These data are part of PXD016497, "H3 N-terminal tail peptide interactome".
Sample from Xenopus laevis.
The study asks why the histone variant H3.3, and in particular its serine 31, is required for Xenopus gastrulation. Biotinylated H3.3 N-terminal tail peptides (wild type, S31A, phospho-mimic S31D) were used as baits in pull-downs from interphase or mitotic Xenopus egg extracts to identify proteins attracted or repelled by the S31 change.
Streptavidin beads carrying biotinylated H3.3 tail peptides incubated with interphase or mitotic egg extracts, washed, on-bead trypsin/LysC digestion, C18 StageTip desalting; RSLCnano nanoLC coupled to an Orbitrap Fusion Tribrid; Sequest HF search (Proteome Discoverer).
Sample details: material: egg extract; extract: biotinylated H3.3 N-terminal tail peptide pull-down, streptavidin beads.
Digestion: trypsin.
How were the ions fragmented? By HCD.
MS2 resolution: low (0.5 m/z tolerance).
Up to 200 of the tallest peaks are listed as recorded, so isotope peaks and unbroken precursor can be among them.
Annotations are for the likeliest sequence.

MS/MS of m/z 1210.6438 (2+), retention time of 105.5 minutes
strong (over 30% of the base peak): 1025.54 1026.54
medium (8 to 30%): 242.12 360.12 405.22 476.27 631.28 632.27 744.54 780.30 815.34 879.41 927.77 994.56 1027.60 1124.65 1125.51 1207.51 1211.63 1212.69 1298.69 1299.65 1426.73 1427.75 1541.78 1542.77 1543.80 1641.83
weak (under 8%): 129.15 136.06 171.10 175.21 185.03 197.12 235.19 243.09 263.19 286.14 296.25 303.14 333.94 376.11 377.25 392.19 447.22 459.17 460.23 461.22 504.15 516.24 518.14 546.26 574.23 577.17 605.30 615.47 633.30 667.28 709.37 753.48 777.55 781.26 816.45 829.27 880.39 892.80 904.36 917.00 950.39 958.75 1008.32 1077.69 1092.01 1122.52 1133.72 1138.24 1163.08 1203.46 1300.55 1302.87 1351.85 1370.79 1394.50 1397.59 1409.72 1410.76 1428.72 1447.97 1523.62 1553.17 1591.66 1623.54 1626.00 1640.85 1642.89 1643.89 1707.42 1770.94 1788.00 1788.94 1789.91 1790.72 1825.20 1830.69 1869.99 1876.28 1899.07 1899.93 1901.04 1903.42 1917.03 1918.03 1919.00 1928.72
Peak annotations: 303.14 -> y2 +QR, 360.12 -> y3 +G, 461.22 -> y4 +T, 574.23 -> y5 +L, 631.28 -> y6 +G, 744.54 -> y7 +I, 815.34 -> y8 +A, 1025.54 -> y10 +PL, 1124.65 -> y11 +V, 1298.69 -> y13 +SS, 1426.73 -> y14 +Q, 1541.78 -> y15 +D, 1640.85 -> y16 +V, 1788.00 -> y17 +F, 1917.03 -> y18 +E, 171.10 -> b2 +GI, 242.12 -> b3 +A, 405.22 -> b4 +Y, 504.15 -> b5 +V, 633.30 -> b6 +E, 780.30 -> b7 +F, 879.41 -> b8 +V, 994.56 -> b9 +D, 1122.52 -> b10 +Q, 1789.91 -> b17, 286.14 -> y2-NH3, 1409.72 -> y14-NH3, 377.25 -> a4, 476.27 -> a5, 605.30 -> a6, 136.06 -> imm(Y), 816.45 -> y8 M+1, 1026.54 -> y10 M+1, 1125.51 -> y11 M+1, 1299.65 -> y13 M+1, 1542.77 -> y15 M+1, 1788.94 -> y17 M+1, 1790.72 -> b17 M+1, 1918.03 -> y18 M+1
Top candidate: GIAYVEFVDQSSVPLAIGLTGQR
Match confidence: very strong
Runners-up: none found
Modifications: none | Formula: C109H174N28O34 | Calculated monoisotopic mass: 2419.2747 Da | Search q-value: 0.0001 | Source protein: RNA-binding protein 39 (MGC81970, A0A1L8EMM7) | Protein positions: 210-232 | Protein's organism: Xenopus laevis